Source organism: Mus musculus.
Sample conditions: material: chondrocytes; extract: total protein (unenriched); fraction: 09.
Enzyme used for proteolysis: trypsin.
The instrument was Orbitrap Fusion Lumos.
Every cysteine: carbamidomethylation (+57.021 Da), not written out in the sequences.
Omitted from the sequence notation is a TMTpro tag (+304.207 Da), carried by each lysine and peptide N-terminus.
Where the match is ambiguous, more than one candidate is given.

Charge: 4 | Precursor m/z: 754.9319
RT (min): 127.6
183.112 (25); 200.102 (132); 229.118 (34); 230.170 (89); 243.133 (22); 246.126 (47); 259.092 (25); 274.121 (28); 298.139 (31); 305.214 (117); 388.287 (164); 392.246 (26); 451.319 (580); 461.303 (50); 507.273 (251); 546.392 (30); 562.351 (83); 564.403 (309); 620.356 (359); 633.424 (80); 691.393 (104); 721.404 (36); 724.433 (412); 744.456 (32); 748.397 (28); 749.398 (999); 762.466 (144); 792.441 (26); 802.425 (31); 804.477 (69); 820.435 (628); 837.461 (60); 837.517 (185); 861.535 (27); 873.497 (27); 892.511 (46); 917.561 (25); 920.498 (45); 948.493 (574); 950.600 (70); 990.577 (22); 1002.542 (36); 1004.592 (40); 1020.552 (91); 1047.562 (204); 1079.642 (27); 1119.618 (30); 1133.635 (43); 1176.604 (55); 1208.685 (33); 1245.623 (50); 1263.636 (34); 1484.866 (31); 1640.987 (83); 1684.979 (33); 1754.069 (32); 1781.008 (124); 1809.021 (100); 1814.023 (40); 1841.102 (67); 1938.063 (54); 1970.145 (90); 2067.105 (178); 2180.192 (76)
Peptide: SDLEAQVESLKEELLCLK (60%); SDLEAQVESLKEELICLK (40%)
I/L variants: identical fragment masses.
Peak labels under the best match: 200.102 [int. AQ], 229.118 [int. DL], 243.133 [int. LE], 246.126 [int. LC-28], 259.092 [int. EE], 274.121 [int. LC], 305.214 [tag ion], 392.246 [b1], 451.319 [y1], 507.273 [b2], 546.392 [y2-18], 562.351 [int. KE], 564.403 [y2], 620.356 [b3], 633.424 [int. SLK], 691.393 [int. KEE], 721.404 [a4], 724.433 [y3], 749.398 [b4], 762.466 [int. ESLK], 792.441 [a5], 802.425 [b5-18], 804.477 [int. LKEE], 820.435 [b5], 837.517 [y4], 920.498 [a6], 948.493 [b6], 950.600 [y5], 1047.562 [b7], 1079.642 [y6], 1176.604 [b8], 1208.685 [y7], 1245.623 [b9-18], 1263.636 [b9], 1640.987 [y8], 1754.069 [y9], 1809.021 [b11], 1841.102 [y10], 1938.063 [b12], 1970.145 [y11], 2067.105 [b13], 2180.192 [b14]